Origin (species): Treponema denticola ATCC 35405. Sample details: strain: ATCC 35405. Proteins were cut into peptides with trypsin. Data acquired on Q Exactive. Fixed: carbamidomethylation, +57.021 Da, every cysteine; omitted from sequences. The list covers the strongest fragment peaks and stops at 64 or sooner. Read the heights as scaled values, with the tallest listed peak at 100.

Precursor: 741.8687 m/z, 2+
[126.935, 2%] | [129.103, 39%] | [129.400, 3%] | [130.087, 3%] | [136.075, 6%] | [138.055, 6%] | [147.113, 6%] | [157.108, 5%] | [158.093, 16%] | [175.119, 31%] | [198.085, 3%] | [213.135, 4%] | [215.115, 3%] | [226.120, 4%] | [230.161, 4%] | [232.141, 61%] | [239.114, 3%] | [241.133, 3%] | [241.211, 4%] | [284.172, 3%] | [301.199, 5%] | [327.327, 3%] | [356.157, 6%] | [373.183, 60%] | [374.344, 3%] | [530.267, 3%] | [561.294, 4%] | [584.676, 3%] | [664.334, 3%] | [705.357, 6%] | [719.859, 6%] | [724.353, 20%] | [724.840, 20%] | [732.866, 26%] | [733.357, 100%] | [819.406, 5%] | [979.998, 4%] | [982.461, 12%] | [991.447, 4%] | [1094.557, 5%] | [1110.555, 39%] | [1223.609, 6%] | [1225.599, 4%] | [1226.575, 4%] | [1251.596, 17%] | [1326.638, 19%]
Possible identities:
1) RTDKYNGSSIEGR [99%]
Mods: none
Molecular formula: C60H99N21O23
Theoretical neutral mass: 1481.7223 Da
Mass error: +0.4 ppm
Explained intensity: 74%
Cleavages seen: 9 of 12
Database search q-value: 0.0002
Source protein: Oxidoreductase, FAD/FMN-binding (TDE_0868, Q73PD1)
Residues: 187-199
Observed mass: 1481.723 Da
Stretches of unproven order: G7-S8, S9-E11
Marked peaks: 175.12 [y1], 232.14 [y2], 561.29 [y5], 705.36 [y7], 819.41 [y8], 982.46 [y9], 1110.56 [y10], 1225.60 [y11], 1326.64 [y12], 373.18 [b3], 664.33 [b5], 1251.60 [b11], 157.11 [y1-H2O], 158.09 [y1-NH3], 215.12 [y2-NH3], 241.13 [b2-NH3], 356.16 [b3-NH3], 991.45 [b9-H2O], 230.16 [a2], 1223.61 [a11], 732.87 [precursor-H2O^2], 733.36 [precursor-NH3^2], 136.08 [immonium Y]